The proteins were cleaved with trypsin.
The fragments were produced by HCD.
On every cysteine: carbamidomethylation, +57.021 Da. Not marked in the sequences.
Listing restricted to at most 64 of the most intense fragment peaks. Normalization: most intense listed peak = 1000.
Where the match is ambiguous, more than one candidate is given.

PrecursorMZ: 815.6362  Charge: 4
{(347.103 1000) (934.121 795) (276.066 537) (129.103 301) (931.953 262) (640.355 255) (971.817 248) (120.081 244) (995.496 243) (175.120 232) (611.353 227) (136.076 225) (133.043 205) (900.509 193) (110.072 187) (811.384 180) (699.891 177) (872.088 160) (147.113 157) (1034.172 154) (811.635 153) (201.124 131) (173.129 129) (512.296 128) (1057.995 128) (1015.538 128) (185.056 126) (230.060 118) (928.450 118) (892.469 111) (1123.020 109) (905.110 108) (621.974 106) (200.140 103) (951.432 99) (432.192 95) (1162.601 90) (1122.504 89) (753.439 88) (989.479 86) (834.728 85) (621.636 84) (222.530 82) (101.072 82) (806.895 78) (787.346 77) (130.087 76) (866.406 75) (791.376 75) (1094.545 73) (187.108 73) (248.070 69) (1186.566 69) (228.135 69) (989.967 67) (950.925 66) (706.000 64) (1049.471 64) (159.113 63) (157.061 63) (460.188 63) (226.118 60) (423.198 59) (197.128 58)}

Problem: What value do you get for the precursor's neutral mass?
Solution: Mass (neutral) 3258.516 Da, computed as (m/z − 1.00728) × 4.

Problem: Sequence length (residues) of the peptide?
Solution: The peptide is 26 residues long.

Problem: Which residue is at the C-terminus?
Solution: That is arginine (R).

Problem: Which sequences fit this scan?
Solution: CDAISVLEKEHDYRDEHFDFIQSHIR
Assignment confidence: 0.99
Lower-ranked matches: none in contention

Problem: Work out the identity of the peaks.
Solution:
mz,ion
347.10,b3
934.12,y22+++
276.07,b2
931.95,y14++
640.36,y5
971.82,y23+++
120.08,immonium F
995.50,y24+++
175.12,y1
136.08,immonium Y
133.04,a1
900.51,y7
110.07,immonium H
811.38,prec-NH3++++
872.09,y20+++
811.64,prec-NH3++++ isotope
201.12,int IS
173.13,int IS-CO
512.30,y4
1058.00,y16++
1015.54,y8
905.11,y21+++
621.97,y14+++ isotope
432.19,a4
1162.60,y9
753.44,y6
621.64,y14+++
101.07,immonium Q
787.35,b19+++
791.38,y18+++
187.11,int SV
248.07,a2
1186.57,y18++
1049.47,b17++
159.11,int SV-CO
460.19,b4